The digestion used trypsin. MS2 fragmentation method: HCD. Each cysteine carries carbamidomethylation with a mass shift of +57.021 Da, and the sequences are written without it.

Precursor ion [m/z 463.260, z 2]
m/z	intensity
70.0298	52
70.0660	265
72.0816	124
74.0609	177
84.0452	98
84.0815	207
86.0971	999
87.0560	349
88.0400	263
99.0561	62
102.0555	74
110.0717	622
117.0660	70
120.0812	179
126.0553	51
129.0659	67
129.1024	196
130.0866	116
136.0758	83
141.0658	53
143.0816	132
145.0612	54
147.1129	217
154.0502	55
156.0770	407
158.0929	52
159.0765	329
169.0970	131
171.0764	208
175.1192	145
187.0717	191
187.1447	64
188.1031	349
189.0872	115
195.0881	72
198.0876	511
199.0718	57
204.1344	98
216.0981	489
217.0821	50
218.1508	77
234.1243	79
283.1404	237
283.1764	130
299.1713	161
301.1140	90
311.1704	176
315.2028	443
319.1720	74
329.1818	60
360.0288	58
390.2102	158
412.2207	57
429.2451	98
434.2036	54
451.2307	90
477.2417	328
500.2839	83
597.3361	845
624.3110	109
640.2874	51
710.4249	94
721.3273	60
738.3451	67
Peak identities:
imm L/I 86.0971
y6 597.3361
b2-H2O 198.0876
b2 216.0981
y3 315.2028
a1 87.0560
a2 188.1031
imm P 70.0660
internal PAN 283.1404
y1 147.1129
imm K-NH3 84.0815
y1-H2O 129.1024
imm T 74.0609
b3-H2O 311.1704
y6^2+ 299.1713
internal PA 169.0970
y1-NH3 130.0866
y4 429.2451
y7 710.4249
internal PANPA 451.2307
y5 500.2839
y2 218.1508
b3 329.1818
y4-NH3 412.2207
b2-NH3 199.0718
Assignment: NTIPANPAK (0.99)
PTMs: none; Elemental formula: C40H68N12O13; Explained intensity: 56%; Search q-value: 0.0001